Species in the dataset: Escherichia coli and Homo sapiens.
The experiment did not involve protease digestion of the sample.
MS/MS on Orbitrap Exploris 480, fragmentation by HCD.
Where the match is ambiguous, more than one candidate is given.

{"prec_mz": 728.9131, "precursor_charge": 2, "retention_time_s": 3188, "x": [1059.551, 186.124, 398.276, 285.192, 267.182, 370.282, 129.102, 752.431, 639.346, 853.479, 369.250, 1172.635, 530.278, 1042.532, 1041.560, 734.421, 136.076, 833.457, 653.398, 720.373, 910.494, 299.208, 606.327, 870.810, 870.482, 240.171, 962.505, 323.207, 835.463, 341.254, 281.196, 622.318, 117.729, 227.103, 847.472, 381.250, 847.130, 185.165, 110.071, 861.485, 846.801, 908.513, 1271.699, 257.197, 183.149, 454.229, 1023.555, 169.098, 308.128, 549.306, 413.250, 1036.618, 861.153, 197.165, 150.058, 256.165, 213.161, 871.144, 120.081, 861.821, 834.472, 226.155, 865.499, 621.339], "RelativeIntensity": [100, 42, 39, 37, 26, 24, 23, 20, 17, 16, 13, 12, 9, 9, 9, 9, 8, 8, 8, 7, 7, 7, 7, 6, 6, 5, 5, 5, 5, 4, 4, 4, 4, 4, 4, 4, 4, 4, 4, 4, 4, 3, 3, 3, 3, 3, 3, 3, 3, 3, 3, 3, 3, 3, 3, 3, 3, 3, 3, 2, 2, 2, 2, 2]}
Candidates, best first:
1. GKVIPELNGKLTGM (confidence 0.50)
2. GKVLPELNGKLTGM (confidence 0.50)
Leucine and isoleucine cannot be told apart here.
Neutral mass: 1455.812 Da
Annotated peaks (top candidate): 1059.55 is y_10, 186.12 is b_2, 398.28 is b_4, 285.19 is b_3, 267.18 is b_3-H2O, 370.28 is a_4, 639.35 is internal PELNGK, 1172.64 is y_11, 530.28 is y_10++, 1042.53 is y_10-NH3, 833.46 is y_8, 720.37 is y_7, 299.21 is internal GKL, 606.33 is y_6, 962.51 is y_9, 341.25 is internal KVI, 227.10 is internal PE, 381.25 is b_4-NH3, 185.17 is internal VI-CO, 908.51 is b_9, 1271.70 is y_12, 257.20 is a_3, 454.23 is internal PELN, 169.10 is b_2-NH3, 308.13 is y_3, 549.31 is y_5, 413.25 is internal LNGK, 1036.62 is b_10, 150.06 is y_1, 213.16 is internal VI, 834.47 is b_8-NH3